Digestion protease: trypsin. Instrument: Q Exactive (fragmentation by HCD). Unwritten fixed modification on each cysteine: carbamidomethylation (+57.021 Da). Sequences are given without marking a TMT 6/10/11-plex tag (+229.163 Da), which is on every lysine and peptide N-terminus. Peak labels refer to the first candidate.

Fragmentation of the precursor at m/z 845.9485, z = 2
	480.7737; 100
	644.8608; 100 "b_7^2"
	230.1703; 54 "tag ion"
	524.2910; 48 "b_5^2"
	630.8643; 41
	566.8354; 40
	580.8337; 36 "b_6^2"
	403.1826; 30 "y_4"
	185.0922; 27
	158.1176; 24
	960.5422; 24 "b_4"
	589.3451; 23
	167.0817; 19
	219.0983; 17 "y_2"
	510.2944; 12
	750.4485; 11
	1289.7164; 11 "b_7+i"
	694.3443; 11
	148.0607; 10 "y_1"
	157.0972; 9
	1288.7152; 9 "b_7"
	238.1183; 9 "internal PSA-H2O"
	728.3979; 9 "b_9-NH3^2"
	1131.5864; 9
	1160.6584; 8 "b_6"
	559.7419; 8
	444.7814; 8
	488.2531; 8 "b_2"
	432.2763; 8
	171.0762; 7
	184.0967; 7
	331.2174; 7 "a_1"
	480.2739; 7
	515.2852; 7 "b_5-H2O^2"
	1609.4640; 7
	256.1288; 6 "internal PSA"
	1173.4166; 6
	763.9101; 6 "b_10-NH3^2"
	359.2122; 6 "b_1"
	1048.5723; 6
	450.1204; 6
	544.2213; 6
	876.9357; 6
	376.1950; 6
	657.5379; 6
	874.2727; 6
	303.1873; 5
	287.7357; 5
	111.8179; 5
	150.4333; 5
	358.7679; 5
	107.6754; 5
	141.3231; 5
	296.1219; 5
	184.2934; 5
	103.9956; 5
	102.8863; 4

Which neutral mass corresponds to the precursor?
1689.882 Da, which is the difference m/z − 1.00728 multiplied by 2.

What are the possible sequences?
- EEKDSLQPSAE 99%

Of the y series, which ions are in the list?
y1, y2 and y4.